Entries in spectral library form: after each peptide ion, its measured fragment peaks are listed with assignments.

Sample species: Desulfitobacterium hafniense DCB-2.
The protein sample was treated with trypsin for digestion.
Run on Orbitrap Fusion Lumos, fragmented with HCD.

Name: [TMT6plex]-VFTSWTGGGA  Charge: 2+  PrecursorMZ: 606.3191
115.051=20 = internal GG|120.081=11 = Imm-F|144.081=7|147.077=66 = y2|159.077=22 = internal TG
159.092=72 = Imm-W|171.077=9|171.092=12|172.072=17 = internal GGG|178.252=35
187.087=9|204.099=19 = y3|216.099=16 = internal TGG|230.171=76 = whole tag|243.110=16 = y4-H2O
261.120=9 = y4|273.121=7 = internal TGGG|301.245=41 = a1|329.240=77 = b1|376.277=9
443.811=7|448.315=9 = a2|476.310=60 = b2|533.331=13|549.362=14 = a3
559.346=13 = b3-H2O|577.357=68 = b3|620.363=9|636.395=21 = a4|646.379=54 = b4-H2O
664.390=100 = b4|721.412=9|794.463=7|804.451=37|822.473=32 = a5
832.458=16 = b5-H2O|850.468=14 = b5|951.517=13 = b6|1008.538=8 = b7|1037.656=8
ID confidence: very high, 99%

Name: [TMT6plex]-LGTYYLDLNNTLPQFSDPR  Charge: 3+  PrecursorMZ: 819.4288
115.087=2|136.076=15 = Imm-Y|158.093=2 = y1-NH3|175.120=16 = y1|198.088=2 = internal NT-H2O
198.125=2 = internal PQ-CO|201.124=4 = internal LD-CO|212.067=2|216.099=2 = internal NT|226.120=9 = internal PQ
229.094=2 = internal NN|229.119=3 = internal LD|230.171=6 = whole tag|254.162=3 = y2-H2O|255.146=7 = y2-NH3
272.173=100 = y2|295.105=2|312.132=3|315.261=2 = a1|343.256=4 = b1
373.189=2 = internal PQF|392.184=2 = internal YLD|400.278=3 = b2|473.331=2 = a3|501.326=12 = b3
575.249=5 = internal PQFSD|636.395=7 = a4|646.380=2 = b4-H2O|664.390=31 = b4|707.396=2
799.459=9 = a5|827.454=30 = b5|846.414=22 = y7|912.544=2 = a6|940.539=9 = b6
959.499=4 = y8|1055.566=44 = b7|1060.547=2 = y9|1168.651=5 = b8|1282.694=4 = b9
ID confidence: very high, 99%

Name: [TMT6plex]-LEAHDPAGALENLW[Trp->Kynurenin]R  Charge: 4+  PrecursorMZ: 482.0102
102.055=8 = Imm-E|110.072=13 = Imm-H|120.081=10|136.076=11|146.060=6
174.056=9|175.119=14 = y1|178.253=10|226.119=16 = internal PAG|230.171=11 = whole tag
297.157=6 = internal PAGA|326.704=11|340.702=16 = b4++|343.256=8 = b1|348.168=11 = y2-NH3
362.223=10|365.195=12 = y2|376.277=9|398.215=100 = b5++|414.293=5
446.742=17 = b6++|456.340=7|468.262=5|472.299=14 = b2|475.346=5
478.279=10 = y3|498.334=6|510.771=35 = b8++|515.341=12 = a3|543.336=23 = b3
546.290=13 = b9++|575.296=9 = y4-NH3|586.379=5|587.382=6|592.322=21 = y4
680.396=9 = b4|703.355=5 = y5-H2O|704.341=7 = y5-NH3|721.365=15 = y5|795.423=41 = b5
ID confidence: high, 90%

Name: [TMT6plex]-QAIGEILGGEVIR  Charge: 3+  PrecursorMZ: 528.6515
102.055=10 = Imm-E|120.081=28|166.087=16|175.120=21 = y1|178.252=28
230.171=65 = whole tag|301.245=10|315.261=17|316.264=19|329.240=16
343.256=65|344.259=68|358.230=13 = b1|376.278=14|394.260=36
399.275=11|400.278=27|429.269=20 = b2|429.349=15|442.324=17
443.794=22|456.341=20|457.344=100|471.315=23|493.329=15
500.342=12|501.326=26|542.352=11 = b3|548.277=15|569.810=11
570.311=18|589.361=10|590.364=11|599.374=17 = b4|630.360=59 = y6
644.384=17|700.423=17 = a5|728.418=69 = b5|743.444=27 = y7|841.503=16 = b6
ID confidence: very high, 99%

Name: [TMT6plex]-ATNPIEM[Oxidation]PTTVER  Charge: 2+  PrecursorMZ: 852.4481
158.093=10 = y1-NH3|175.119=47 = y1|178.250=52|178.256=32|183.150=12
230.171=100 = whole tag|269.126=12|273.213=40 = a1|282.146=11|287.135=11 = y2-NH3
301.209=57 = b1|340.188=15 = internal PIE|374.261=14 = a2|402.257=28 = b2|488.305=37 = a3
498.288=12 = b3-H2O|504.280=22 = y4|516.300=99 = b3|613.352=13 = b4|659.338=16
698.443=25 = a5|700.365=42|702.378=22 = y6|726.438=29 = b5|777.430=15
785.418=45 = y7-CH4SO|811.443=13|820.449=82 = precursor-CH4SO++|827.485=14 = a6|855.481=42 = b6
914.461=29 = y8-CH4SO|938.517=15 = b7-CH4SO|1124.598=78 = y10-CH4SO|1238.639=18 = y11-CH4SO|1339.688=36 = y12-CH4SO
1410.723=12|1465.746=10|1481.759=29|1484.774=20|1485.768=20
ID confidence: very high, 98%